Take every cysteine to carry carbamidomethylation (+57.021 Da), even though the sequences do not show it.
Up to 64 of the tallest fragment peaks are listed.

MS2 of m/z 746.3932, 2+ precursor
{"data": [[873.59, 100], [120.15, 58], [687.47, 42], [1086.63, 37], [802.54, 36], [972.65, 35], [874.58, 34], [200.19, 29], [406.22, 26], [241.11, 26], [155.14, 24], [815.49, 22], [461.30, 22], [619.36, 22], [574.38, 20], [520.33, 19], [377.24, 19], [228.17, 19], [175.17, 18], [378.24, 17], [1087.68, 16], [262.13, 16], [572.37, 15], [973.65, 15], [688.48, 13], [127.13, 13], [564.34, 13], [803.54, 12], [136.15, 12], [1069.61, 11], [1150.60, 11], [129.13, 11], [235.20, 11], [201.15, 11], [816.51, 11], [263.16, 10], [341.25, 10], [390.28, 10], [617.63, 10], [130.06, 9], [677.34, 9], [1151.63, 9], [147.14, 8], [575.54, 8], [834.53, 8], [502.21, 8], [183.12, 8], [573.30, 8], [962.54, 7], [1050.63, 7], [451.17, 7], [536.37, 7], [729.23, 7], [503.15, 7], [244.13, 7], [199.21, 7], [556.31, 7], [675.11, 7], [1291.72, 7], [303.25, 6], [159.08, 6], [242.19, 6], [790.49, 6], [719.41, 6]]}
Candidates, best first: {"(ac)-TDFNVADLIASKR": "99%"}
Mods: acetylation on the N-terminus
Molecular formula: C65H106N18O22
Theoretical neutral mass: 1490.7729 Da
Precursor mass error: -0.7 ppm
Source protein: Thymidine phosphorylase (A0A913XHI1)
Position in protein: 2-14
Measured neutral mass: 1490.772 Da
Order not fixed by the main ion series: none
What each peak is: {"imm F": 120.15, "y(1)": 175.17, "b(2)-H2O": 241.11, "y(2)": 303.25, "y(3)": 390.28, "b(3)": 406.22, "y(4)": 461.30, "b(4)-H2O": 502.21, "b(4)": 520.33, "y(5)-H2O": 556.31, "y(5)": 574.38, "y(5) isotope": 575.54, "y(11) 2+": 617.63, "b(5)": 619.36, "y(12) 2+": 675.11, "y(6)": 687.47, "y(6) isotope": 688.48, "y(7)": 802.54, "y(7) isotope": 803.54, "y(8)": 873.59, "y(8) isotope": 874.58, "y(9)": 972.65, "y(9) isotope": 973.65, "y(10)-NH3": 1069.61, "y(10)": 1086.63, "y(10) isotope": 1087.68}

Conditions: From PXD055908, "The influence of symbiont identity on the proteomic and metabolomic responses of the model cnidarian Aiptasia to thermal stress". The sample originates from Exaiptasia diaphana. Enzymatic digestion was performed using trypsin. Recorded with HCD fragmentation (instrument: Orbitrap Fusion Lumos). The fragment scans are low resolution (about ±0.5 m/z).